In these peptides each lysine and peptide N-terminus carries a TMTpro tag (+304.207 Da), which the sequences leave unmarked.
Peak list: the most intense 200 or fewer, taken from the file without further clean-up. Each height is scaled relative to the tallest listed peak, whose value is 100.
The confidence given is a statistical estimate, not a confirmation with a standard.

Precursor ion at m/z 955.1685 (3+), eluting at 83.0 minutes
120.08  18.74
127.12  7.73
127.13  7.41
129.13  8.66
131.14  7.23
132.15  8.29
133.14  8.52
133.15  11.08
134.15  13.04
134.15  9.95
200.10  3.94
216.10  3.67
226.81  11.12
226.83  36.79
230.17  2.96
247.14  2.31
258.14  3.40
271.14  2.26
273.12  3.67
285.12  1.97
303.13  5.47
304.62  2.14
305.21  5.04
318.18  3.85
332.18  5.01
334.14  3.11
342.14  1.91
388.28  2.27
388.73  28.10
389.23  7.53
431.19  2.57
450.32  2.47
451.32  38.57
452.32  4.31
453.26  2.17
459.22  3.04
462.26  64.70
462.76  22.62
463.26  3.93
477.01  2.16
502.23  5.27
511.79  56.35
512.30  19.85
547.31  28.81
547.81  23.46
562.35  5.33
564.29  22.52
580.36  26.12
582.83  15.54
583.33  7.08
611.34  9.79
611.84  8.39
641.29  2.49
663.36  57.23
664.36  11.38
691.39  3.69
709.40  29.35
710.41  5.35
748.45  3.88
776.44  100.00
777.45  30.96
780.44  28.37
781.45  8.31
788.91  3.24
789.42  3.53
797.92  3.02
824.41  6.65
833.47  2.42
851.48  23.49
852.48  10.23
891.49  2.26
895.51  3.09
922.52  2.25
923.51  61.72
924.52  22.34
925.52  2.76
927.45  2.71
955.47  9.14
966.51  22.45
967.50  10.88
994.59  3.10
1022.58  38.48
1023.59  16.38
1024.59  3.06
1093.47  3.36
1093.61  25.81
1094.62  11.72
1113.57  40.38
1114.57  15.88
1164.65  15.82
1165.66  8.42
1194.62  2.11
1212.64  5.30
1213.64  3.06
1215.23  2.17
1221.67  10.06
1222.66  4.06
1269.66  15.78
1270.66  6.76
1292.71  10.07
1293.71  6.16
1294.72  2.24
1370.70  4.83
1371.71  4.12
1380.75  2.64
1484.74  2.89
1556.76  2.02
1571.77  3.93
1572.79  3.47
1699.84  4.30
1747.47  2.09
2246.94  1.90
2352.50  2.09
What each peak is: 451.32 [y1], 580.36 [y2], 709.40 [y3], 780.44 [y4], 851.48 [y5], 966.51 [y6], 1113.57 [y7], 1212.64 [y8], 1269.66 [y9], 1370.70 [y10], 1484.74 [y11], 1571.77 [y12], 1699.84 [y14], 564.29 [b3], 663.36 [b4], 776.44 [b5], 923.51 [b6], 1022.58 [b7], 1093.61 [b8], 1164.65 [b9], 1221.67 [b10], 1292.71 [b11], 562.35 [y2-18], 691.39 [y3-18], 833.47 [y5-18], 748.45 [a5], 895.51 [a6], 994.59 [a7], 200.10 [int(AAG)], 216.10 [int(NT)], 247.14 [int(FV)], 258.14 [int(TGV)], 271.14 [int(AAGA)], 273.12 [int(ASN)], 285.12 [int(SNT-18)], 303.13 [int(SNT)], 318.18 [int(FVA)], 334.14 [int(FDA)], 120.08 [immonium F], 305.21 [cleaved tag], 127.12 [reporter ion], 127.13 [reporter ion], 129.13 [reporter ion], 131.14 [reporter ion], 132.15 [reporter ion], 133.14 [reporter ion], 133.15 [reporter ion], 134.15 [reporter ion], 134.15 [reporter ion], 452.32 [y1+i], 664.36 [b4+i], 710.41 [y3+i], 777.45 [b5+i], 781.45 [y4+i], 852.48 [y5+i], 924.52 [b6+i], 925.52 [b6+2i], 967.50 [y6+i], 1023.59 [b7+i], 1024.59 [b7+2i], 1094.62 [b8+i], 1114.57 [y7+i], 1165.66 [b9+i], 1213.64 [y8+i], 1222.66 [b10+i], 1270.66 [y9+i], 1293.71 [b11+i], 1294.72 [b11+2i], 1371.71 [y10+i], 1572.79 [y12+i]
Peptide candidates:
1. GSDVIFVAAGASNTGVFDAAEEK (0.99)
Modified residues: only the fixed ones
Formula: C114[13C]14H201N27[15N]4O42
Intensity explained: 69%
Bonds covered: 20 of 22
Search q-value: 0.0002
Protein's organism: Bdellovibrio bacteriovorus
Measured neutral mass: 2862.484 Da
Residues the ladder does not order: G1-D3

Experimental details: The sample under study is from Bdellovibrio bacteriovorus HD100. The sample: strain: HD100 and K-12 MG1655; material: cell pellet; genotype: wild type; medium: Ca/HEPES buffer. Peptides were generated by digestion with trypsin. The mass spectrometer used for acquisition was Orbitrap Fusion Lumos.